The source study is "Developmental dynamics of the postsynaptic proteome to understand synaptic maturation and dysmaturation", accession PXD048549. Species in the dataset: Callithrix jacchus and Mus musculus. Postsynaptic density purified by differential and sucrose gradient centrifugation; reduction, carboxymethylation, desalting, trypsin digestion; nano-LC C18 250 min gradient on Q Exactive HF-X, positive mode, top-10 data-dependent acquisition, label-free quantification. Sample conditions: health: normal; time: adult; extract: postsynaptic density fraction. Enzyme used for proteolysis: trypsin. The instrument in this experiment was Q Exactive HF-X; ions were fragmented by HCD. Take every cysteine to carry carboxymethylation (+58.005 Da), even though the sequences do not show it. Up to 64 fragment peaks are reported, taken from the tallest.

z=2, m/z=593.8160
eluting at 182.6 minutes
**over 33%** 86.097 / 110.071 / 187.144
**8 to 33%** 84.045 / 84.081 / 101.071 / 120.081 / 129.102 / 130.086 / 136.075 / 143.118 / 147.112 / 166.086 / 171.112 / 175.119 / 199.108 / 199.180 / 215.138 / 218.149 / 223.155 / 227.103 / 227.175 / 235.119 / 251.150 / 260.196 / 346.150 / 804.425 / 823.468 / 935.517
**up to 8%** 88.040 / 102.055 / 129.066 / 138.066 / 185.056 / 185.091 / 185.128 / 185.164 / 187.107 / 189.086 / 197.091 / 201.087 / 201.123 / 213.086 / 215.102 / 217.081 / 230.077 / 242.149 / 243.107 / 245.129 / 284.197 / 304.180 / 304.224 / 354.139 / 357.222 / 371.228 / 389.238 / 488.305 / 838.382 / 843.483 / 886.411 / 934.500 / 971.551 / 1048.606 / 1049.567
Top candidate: HPEPFFTLAK
Match probability: 99%
Also possible: n/a
Precursor error: -0.7 ppm
Matched intensity: 45%
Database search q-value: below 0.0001
Protein: NAD-dependent protein deacetylase (SIRT2, U3F1Y5)
Position in protein: 127-136
Taxon: Callithrix jacchus
Neutral mass: 1185.617 Da
Stretches of unproven order: P4-L8
Fragment ions: [(84.045, "Imm-E-H2O"), (84.081, "Imm-K-NH3"), (86.097, "Imm-L/I"), (102.055, "Imm-E"), (110.071, "Imm-H"), (120.081, "Imm-F"), (129.102, "y1-H2O"), (130.086, "y1-NH3"), (147.112, "y1"), (201.123, "y2-NH3"), (218.149, "y2"), (235.119, "b2"), (346.150, "b3-H2O"), (823.468, "y7"), (838.382, "b7-H2O"), (934.500, "y8-H2O"), (1049.567, "y9")]